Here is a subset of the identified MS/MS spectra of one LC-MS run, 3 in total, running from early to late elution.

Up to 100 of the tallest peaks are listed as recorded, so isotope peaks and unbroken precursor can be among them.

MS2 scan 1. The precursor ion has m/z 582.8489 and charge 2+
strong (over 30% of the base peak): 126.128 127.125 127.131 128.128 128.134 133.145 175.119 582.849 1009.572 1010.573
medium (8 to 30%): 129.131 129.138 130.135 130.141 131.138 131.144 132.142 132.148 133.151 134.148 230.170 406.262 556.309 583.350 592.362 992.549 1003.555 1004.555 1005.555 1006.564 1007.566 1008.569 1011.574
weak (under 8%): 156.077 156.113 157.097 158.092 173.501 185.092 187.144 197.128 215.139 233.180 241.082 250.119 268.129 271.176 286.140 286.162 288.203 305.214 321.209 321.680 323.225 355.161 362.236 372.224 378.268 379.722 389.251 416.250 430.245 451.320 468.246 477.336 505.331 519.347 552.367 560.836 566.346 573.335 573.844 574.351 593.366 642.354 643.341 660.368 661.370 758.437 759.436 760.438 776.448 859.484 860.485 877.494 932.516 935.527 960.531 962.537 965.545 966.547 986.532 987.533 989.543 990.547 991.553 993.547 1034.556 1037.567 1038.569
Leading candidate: [TMTpro]-TVSPSTIR
Estimated confidence: high, 99%
Elemental formula: C44[13C]7H90N12[15N]2O16
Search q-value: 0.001
Precursor neutral mass: 1163.683 Da
Identified fragments:
126.128,reporter
127.125,reporter
127.131,reporter
128.128,reporter
128.134,reporter
129.131,reporter
129.138,reporter
130.135,reporter
130.141,reporter
131.138,reporter
131.144,reporter
132.142,reporter
132.148,reporter
133.145,reporter
133.151,reporter
134.148,reporter
158.092,y1-NH3
175.119,y1
268.129,PST-H2O internal
271.176,y2-NH3
286.140,PST internal
288.203,y2
305.214,cleaved tag
321.680,y6-H2O^2
372.224,y3-NH3
378.268,a1
389.251,y3
406.262,b1
477.336,a2
505.331,b2
556.309,y5-NH3
573.335,y5
574.351,b3-H2O
582.849,precursor^2
583.350,precursor^2 isotope
592.362,b3
593.366,b3 isotope
642.354,y6-H2O
643.341,y6-NH3
660.368,y6
661.370,y6 isotope
758.437,b5-H2O
759.436,y7
760.438,y7 isotope
776.448,b5
859.484,b6-H2O
860.485,b6-H2O isotope
877.494,b6

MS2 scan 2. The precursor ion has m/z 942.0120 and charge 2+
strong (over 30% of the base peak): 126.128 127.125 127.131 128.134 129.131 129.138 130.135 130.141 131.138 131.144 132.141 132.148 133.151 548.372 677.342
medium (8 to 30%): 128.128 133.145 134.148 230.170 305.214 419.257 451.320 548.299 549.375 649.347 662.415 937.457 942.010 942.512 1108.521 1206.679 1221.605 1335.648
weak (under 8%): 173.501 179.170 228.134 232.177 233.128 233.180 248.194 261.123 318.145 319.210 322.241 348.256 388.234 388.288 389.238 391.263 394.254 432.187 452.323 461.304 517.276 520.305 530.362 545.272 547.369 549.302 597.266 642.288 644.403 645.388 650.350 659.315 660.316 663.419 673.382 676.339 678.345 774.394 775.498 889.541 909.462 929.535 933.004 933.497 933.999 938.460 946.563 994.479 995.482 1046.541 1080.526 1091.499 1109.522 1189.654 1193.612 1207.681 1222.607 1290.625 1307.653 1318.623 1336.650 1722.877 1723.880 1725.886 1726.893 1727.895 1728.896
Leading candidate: [TMTpro]-NEEPYGNLNPK[TMTpro]
Estimated confidence: high, 99%
Elemental formula: C71[13C]14H133N17[15N]4O26
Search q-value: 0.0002
Precursor neutral mass: 1882.009 Da
Identified fragments:
126.128,reporter
127.125,reporter
127.131,reporter
128.128,reporter
128.134,reporter
129.131,reporter
129.138,reporter
130.135,reporter
130.141,reporter
131.138,reporter
131.144,reporter
132.141,reporter
132.148,reporter
133.145,reporter
133.151,reporter
134.148,reporter
228.134,NL internal
233.128,PY-CO internal
261.123,PY internal
305.214,cleaved tag
318.145,PYG internal
391.263,a1
419.257,b1
432.187,PYGN internal
451.320,y1
452.323,y1 isotope
520.305,a2
530.362,y2-H2O
545.272,PYGNL internal
548.299,b2
548.372,y2
549.302,b2 isotope
549.375,y2 isotope
644.403,y3-H2O
645.388,y3-NH3
649.347,a3
650.350,a3 isotope
659.315,PYGNLN internal
660.316,PYGNLN internal isotope
662.415,y3
663.419,y3 isotope
677.342,b3
678.345,b3 isotope
774.394,b4
775.498,y4
889.541,y5
909.462,a5
929.535,y6-NH3
933.004,precursor-H2O^2
933.497,precursor-NH3^2
933.999,precursor-NH3^2 isotope
937.457,b5
938.460,b5 isotope
942.010,precursor^2
942.512,precursor^2 isotope
946.563,y6
994.479,b6
995.482,b6 isotope
1080.526,a7
1091.499,b7-NH3
1108.521,b7
1109.522,b7 isotope
1189.654,y8-NH3
1193.612,a8
1206.679,y8
1207.681,y8 isotope
1221.605,b8
1222.607,b8 isotope
1307.653,a9
1318.623,b9-NH3
1335.648,b9
1336.650,b9 isotope

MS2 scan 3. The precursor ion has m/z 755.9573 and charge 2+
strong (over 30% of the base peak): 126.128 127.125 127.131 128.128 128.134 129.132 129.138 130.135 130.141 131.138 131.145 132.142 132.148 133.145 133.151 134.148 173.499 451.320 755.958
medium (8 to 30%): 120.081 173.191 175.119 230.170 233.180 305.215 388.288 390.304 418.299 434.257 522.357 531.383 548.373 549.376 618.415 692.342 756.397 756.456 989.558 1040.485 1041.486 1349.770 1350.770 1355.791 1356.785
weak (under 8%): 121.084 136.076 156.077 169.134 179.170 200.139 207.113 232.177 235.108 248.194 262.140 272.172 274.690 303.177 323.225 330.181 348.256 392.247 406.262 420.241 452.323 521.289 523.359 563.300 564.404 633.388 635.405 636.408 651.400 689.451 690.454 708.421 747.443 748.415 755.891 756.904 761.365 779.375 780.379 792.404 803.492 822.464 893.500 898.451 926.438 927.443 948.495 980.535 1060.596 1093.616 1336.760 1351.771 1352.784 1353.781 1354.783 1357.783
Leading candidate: [TMTpro]-ILSANGEAK[TMTpro]
Estimated confidence: high, 99%
Elemental formula: C54[13C]14H117N13[15N]4O20
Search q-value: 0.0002
Precursor neutral mass: 1509.900 Da
Identified fragments:
126.128,reporter
127.125,reporter
127.131,reporter
128.128,reporter
128.134,reporter
129.132,reporter
129.138,reporter
130.135,reporter
130.141,reporter
131.138,reporter
131.145,reporter
132.142,reporter
132.148,reporter
133.145,reporter
133.151,reporter
134.148,reporter
305.215,cleaved tag
390.304,a1
418.299,b1
451.320,y1
452.323,y1 isotope
522.357,y2
523.359,y2 isotope
531.383,b2
618.415,b3
633.388,y3-H2O
651.400,y3
689.451,b4
690.454,b4 isotope
708.421,y4
747.443,precursor-NH3^2
755.958,precursor^2
756.456,precursor^2 isotope
803.492,b5
822.464,y5
893.500,y6
980.535,y7
989.558,b7
1060.596,b8
1093.616,y8

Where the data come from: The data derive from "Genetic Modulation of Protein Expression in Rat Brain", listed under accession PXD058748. The sample was taken from Rattus norvegicus. Recorded for this sample: material: whole brain. Cleavage enzyme: trypsin. The instrument in this experiment was Orbitrap Fusion; ions were fragmented by HCD.